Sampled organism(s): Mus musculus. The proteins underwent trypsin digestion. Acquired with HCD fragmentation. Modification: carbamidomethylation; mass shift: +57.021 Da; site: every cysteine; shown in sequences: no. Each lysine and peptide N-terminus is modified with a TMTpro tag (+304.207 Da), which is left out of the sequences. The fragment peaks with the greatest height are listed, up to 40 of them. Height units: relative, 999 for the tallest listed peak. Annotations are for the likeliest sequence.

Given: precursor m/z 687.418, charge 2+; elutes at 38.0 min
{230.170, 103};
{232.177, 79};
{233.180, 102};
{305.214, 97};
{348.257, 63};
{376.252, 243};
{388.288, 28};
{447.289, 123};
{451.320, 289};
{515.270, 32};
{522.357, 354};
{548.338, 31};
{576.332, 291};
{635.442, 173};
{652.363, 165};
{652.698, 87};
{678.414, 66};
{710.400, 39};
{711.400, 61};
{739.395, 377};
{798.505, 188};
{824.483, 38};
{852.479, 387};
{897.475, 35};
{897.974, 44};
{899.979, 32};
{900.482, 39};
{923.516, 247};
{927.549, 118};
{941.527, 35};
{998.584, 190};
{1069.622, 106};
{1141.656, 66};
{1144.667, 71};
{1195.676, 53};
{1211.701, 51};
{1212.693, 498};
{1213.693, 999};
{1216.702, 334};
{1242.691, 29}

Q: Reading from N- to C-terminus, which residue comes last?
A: K, lysine.

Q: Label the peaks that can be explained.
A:
- 852.48: b5+
- 739.40: b4+
- 522.36: y2+
- 576.33: b3+
- 451.32: y1+
- 923.52: b6+
- 376.25: b1+
- 998.58: y6+
- 798.51: y4+
- 635.44: y3+
- 447.29: b2+
- 927.55: y5+
- 305.21: intact tag
- 678.41: parent-H2O++
- 348.26: a1+
- 711.40: a4+
- 824.48: a5+
- 548.34: a3+

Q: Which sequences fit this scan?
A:
* AAEYIAK [99%]